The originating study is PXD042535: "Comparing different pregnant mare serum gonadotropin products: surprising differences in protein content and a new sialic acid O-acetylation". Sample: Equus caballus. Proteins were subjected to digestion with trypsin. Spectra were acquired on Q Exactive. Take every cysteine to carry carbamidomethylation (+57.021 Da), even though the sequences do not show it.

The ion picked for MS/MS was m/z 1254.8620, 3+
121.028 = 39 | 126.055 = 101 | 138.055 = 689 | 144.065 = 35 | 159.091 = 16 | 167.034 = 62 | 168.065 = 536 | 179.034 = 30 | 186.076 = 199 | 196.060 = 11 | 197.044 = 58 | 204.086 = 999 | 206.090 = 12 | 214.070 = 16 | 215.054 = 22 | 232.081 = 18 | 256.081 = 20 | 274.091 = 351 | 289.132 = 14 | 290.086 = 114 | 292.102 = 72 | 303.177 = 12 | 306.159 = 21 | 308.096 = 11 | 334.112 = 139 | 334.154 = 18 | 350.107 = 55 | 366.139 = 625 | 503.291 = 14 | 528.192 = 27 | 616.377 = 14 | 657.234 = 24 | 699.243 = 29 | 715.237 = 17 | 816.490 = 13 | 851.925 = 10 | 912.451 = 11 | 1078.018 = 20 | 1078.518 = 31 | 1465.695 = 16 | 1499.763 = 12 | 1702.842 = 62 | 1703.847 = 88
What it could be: {"CVYN[Glycan:HexNAc5Hex4NeuAc1NeuGc1]FSILTVQR isolated at M+1": "90%"}
Calculated mass: 3760.5541 Da
Bond coverage: 4 of 11
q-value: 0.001
Protein's organism: Equus caballus
Observed mass: 3761.564 Da (M+1 peak)
Ion assignments:
303.177	y(2)
503.291	y(4)
616.377	y(5)
816.490	y(7)
138.055	HexNAc fragment oxonium
144.065	HexNAc fragment oxonium
168.065	HexNAc-2H2O oxonium
186.076	HexNAc-H2O oxonium
204.086	HexNAc oxonium
274.091	NeuAc-H2O oxonium
290.086	NeuGc-H2O oxonium
292.102	NeuAc oxonium
308.096	NeuGc oxonium
366.139	HexHexNAc oxonium
528.192	Hex2HexNAc oxonium
657.234	HexHexNAcNeuAc oxonium
851.925	Y1^2+
1499.763	Y0
1702.842	Y1
1703.847	Y1 iso1